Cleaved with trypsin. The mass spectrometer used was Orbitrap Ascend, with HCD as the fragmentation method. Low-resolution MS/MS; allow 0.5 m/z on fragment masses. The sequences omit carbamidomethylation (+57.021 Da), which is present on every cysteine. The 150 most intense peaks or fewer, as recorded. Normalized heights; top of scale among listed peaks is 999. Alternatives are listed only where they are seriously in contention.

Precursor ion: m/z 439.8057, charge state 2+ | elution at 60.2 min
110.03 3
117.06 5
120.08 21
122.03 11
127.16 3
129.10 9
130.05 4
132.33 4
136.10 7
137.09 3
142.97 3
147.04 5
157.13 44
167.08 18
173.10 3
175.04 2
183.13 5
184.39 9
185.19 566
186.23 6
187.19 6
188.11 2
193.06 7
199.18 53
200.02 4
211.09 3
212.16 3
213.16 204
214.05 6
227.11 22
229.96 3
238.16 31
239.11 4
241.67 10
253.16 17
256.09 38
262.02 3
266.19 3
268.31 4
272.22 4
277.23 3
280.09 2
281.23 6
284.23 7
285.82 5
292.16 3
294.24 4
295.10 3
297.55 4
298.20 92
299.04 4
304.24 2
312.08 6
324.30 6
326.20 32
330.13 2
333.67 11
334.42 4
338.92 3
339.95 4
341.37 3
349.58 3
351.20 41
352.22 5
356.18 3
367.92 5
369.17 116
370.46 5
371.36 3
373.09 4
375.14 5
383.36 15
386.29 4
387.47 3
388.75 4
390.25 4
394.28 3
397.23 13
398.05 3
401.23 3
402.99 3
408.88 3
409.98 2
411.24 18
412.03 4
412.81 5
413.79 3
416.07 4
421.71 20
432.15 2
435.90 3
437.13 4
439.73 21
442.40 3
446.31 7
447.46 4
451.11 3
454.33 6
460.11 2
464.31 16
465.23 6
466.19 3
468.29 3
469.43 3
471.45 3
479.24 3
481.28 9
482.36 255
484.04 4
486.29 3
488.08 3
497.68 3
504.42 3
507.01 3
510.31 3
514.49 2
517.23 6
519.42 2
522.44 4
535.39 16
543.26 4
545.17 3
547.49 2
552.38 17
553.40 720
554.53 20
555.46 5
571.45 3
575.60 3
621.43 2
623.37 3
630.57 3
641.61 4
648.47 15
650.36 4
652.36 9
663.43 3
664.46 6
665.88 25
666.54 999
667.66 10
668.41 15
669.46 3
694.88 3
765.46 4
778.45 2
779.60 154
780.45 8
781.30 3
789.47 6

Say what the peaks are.
256.09: y2 +AR[+10.0083] | 369.17: y3 +L | 482.36: y4 +L | 553.40: y5 +A | 666.54: y6 +I | 779.60: y7 +L | 213.16: b2 +VL | 326.20: b3 +I | 238.16: y2-18 | 351.20: y3-18 | 298.20: a3 | 185.19: y1 or a2 | 352.22: y3-18 iso1 | 554.53: y5 iso1 | 667.66: y6 iso1 | 780.45: y7 iso1

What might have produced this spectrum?
VLIALLAR[+10.0083], 99%